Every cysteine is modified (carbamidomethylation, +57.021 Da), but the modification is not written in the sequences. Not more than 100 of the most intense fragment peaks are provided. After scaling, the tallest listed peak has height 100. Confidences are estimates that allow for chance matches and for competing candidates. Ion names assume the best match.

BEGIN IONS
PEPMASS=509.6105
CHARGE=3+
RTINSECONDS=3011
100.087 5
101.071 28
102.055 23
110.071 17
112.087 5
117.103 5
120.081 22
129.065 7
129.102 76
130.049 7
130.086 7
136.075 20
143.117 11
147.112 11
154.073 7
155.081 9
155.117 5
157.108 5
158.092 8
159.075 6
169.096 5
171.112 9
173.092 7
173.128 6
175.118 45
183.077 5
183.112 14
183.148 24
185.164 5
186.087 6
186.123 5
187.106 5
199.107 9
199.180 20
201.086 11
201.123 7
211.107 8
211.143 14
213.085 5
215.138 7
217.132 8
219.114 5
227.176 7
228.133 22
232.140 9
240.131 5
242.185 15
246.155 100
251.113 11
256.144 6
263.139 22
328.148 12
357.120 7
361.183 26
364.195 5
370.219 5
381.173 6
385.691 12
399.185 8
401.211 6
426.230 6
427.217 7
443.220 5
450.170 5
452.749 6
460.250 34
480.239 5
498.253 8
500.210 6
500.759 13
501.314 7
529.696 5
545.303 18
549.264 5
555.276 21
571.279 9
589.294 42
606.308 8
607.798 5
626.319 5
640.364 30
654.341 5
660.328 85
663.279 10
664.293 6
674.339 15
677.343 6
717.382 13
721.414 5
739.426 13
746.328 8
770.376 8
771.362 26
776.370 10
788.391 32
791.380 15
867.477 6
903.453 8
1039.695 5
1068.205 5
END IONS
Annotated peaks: [(101.071, "imm(Q)"), (102.055, "imm(E)"), (112.087, "imm(R-NH3)"), (157.108, "y1-H2O+"), (158.092, "y1-NH3+"), (175.118, "y1+"), (242.185, "b2+"), (246.155, "y2+"), (328.148, "internal PTE"), (361.183, "y3+"), (370.219, "b7++"), (385.691, "y7-H2O++"), (399.185, "internal APTE"), (427.217, "internal PTEV"), (443.220, "y4-NH3+"), (460.250, "y4+"), (555.276, "internal PTEVQ"), (571.279, "y5-H2O+"), (589.294, "y5+"), (607.798, "y11++"), (640.364, "b6+"), (660.328, "y6+"), (721.414, "b7-H2O+"), (739.426, "b7+"), (770.376, "y7-H2O+"), (771.362, "y7-NH3+"), (788.391, "y7+")]
Candidate: LKAPTEVQAEVDAR
Estimated probability: 99%
Theoretical neutral mass: 1525.8100 Da | Precursor error: -0.2 ppm | Intensity explained: 46% | Bonds covered: 10 of 13 | Order not fixed by the main ion series: L1-K2, P4-E6

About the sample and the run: The analysed material came from Marchantia polymorpha. The sample was digested using trypsin. Spectra from Q Exactive Plus, fragmentation method HCD.